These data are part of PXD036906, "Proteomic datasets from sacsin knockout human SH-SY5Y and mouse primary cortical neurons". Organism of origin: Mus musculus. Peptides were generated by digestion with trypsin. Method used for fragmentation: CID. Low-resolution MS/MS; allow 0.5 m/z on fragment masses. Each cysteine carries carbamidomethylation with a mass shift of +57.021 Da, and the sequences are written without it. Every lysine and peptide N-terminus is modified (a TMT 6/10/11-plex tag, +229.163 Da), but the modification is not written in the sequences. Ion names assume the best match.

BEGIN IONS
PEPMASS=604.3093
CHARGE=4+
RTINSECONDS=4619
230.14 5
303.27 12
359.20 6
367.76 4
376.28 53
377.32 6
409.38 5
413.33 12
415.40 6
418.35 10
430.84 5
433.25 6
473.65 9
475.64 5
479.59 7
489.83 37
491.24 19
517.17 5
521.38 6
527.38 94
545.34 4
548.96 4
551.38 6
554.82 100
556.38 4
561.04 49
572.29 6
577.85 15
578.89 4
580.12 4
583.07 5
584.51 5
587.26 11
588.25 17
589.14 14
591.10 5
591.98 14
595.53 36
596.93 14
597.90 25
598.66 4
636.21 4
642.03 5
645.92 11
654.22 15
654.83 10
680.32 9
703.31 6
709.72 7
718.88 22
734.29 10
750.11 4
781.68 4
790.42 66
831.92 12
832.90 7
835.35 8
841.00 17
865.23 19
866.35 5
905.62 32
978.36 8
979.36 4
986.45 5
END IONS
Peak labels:
303.27,y3^2
376.28,y1
377.32,y1 13C
418.35,y5^2
489.83,b6^2
491.24,y2
587.26,y3-18
588.25,y3-17
596.93,y6^2
654.22,y7^2
718.88,y8^2
734.29,y4
790.42,b9^2
831.92,b10-18^2
835.35,y5
841.00,b10^2
865.23,b5
866.35,b5 13C
905.62,b11^2
978.36,b6
979.36,b6 13C
Sequence: EFDEDLEDKTENDK [99%]
Mods: only the fixed ones; Calculated monoisotopic mass: 2413.2105 Da; Mass error: -1.0 ppm; Share of listed intensity explained: 42%; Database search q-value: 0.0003; Organism: Mus musculus; Residues whose order the peaks leave open: E1-D5